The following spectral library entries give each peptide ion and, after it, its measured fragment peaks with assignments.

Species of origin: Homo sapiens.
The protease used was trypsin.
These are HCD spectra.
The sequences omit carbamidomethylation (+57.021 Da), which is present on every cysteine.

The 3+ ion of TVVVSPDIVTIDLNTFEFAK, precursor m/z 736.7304
171.149 ... 9 <internal VV-CO>
173.128 ... 100 <a2>
183.113 ... 7 <y3++>
187.143 ... 26 <internal TI-CO>
197.128 ... 9 <internal TI-H2O>
199.144 ... 9 <internal VV>
201.123 ... 94 <b2>
213.086 ... 18 <internal PD>
215.139 ... 13 <internal TI>
218.150 ... 8 <y2>
225.123 ... 13
229.118 ... 8 <internal DI>
242.150 ... 40
243.133 ... 10
286.175 ... 4 <internal VVS>
294.148 ... 14
298.175 ... 8
300.120 ... 15 <internal SPD>
300.191 ... 33 <b3>
326.170 ... 25 <internal PDI>
330.165 ... 10 <internal TID>
355.233 ... 4
365.218 ... 16 <y3>
385.206 ... 7
399.258 ... 7 <b4>
413.206 ... 13
425.239 ... 11 <internal PDIV>
484.273 ... 7
486.290 ... 10 <b5>
494.261 ... 18 <y4>
508.273 ... 11
512.271 ... 14
526.285 ... 7 <internal PDIVT>
567.313 ... 14
584.260 ... 8
595.308 ... 9
611.339 ... 11
641.328 ... 13 <y5>
656.335 ... 8
693.330 ... 10
694.364 ... 4
698.360 ... 8
712.385 ... 10
742.382 ... 13 <y6>
764.354 ... 15
787.383 ... 8
793.447 ... 13 <b8-H2O>
811.459 ... 15 <b8>
812.452 ... 8
839.399 ... 9 <y7-NH3>
856.418 ... 28 <y7>
863.448 ... 14
893.402 ... 10
951.490 ... 8 <y8-H2O>
952.521 ... 13
969.499 ... 25 <y8>
984.514 ... 22
1006.495 ... 9
1067.498 ... 7 <y9-NH3>
1084.529 ... 45 <y9>
1197.613 ... 15 <y10>
1298.662 ... 36 <y11>
1397.722 ... 9 <y12>
1398.733 ... 10 <y12 isotope>
Assignment confidence: firm, 99%

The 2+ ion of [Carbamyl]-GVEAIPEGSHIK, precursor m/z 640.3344
120.081 ... 5
129.103 ... 8 <y1-H2O>
130.086 ... 3 <y1-NH3>
136.076 ... 5
143.082 ... 2
147.113 ... 5 <y1>
157.097 ... 6
157.134 ... 2
158.118 ... 2
171.077 ... 3
172.108 ... 5 <a2>
173.129 ... 2
175.119 ... 5
185.093 ... 2
187.145 ... 8
188.103 ... 5
200.103 ... 24 <b2>
201.087 ... 5 <internal EA>
201.124 ... 2 <internal VE-CO>
215.139 ... 5
216.098 ... 4
223.156 ... 2 <internal HI-CO>
228.135 ... 2
229.119 ... 4 <internal VE>
249.160 ... 4
251.150 ... 3 <internal HI>
260.197 ... 2 <y2>
286.140 ... 6
300.157 ... 6 <internal VEA>
301.154 ... 3 <a3>
329.146 ... 68 <b3>
357.177 ... 7
384.207 ... 5 <y7++>
397.256 ... 4 <y3>
400.183 ... 47 <b4>
433.185 ... 4
445.246 ... 3
480.221 ... 3
490.204 ... 3
495.759 ... 10
508.216 ... 13 <internal PEGSH>
514.300 ... 6
541.310 ... 8 <y5>
546.272 ... 5
593.305 ... 6
594.301 ... 6
603.292 ... 3
621.300 ... 18 <internal PEGSHI>
630.304 ... 3
659.359 ... 3
670.352 ... 3 <y6>
714.415 ... 4
731.386 ... 3
749.396 ... 6 <y7-H2O>
767.406 ... 100 <y7>
806.430 ... 6
843.459 ... 8
873.444 ... 2
880.492 ... 11 <y8>
893.454 ... 5
951.529 ... 10 <y9>
990.509 ... 17
1001.505 ... 3
1080.568 ... 5 <y10>
Assignment confidence: firm, 99%

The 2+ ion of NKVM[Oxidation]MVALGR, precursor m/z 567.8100
102.055 ... 4
110.071 ... 11
112.087 ... 4 <imm R-NH3>
120.081 ... 12
127.087 ... 4
129.102 ... 100
130.086 ... 8
136.076 ... 15
143.118 ... 3
147.113 ... 11
155.081 ... 6
158.093 ... 4 <y1-NH3>
175.119 ... 19 <y1>
183.149 ... 5
184.108 ... 18
198.123 ... 14
208.108 ... 4
209.092 ... 49
210.160 ... 4
212.103 ... 7
215.114 ... 4 <y2-NH3>
225.135 ... 12 <b2-H2O>
226.118 ... 57 <b2-NH3>
231.124 ... 5
232.141 ... 10 <y2>
238.155 ... 12
243.145 ... 52 <b2>
244.128 ... 4
256.166 ... 7
268.166 ... 4
297.192 ... 20
307.176 ... 12
309.118 ... 5
314.219 ... 4 <a3>
324.203 ... 15 <b3-H2O>
325.186 ... 21 <b3-NH3>
342.213 ... 41 <b3>
345.224 ... 7 <y3>
374.237 ... 4
394.209 ... 9
416.261 ... 19 <y4>
422.204 ... 6
425.253 ... 4 <b4-CH4SO>
440.213 ... 10
478.793 ... 4
483.780 ... 9
489.250 ... 4 <b4>
510.789 ... 19 <y9++>
515.329 ... 16 <y5>
515.779 ... 10
516.270 ... 5
527.296 ... 13
535.810 ... 12 <parent-CH4SO++>
550.299 ... 12
550.788 ... 5
551.291 ... 6
559.297 ... 19 <parent-NH3++>
585.336 ... 3
646.371 ... 31 <y6>
702.390 ... 5
729.407 ... 70 <y7-CH4SO>
793.405 ... 42 <y7>
828.475 ... 55 <y8-CH4SO>
892.474 ... 34 <y8>
Assignment confidence: firm, 99%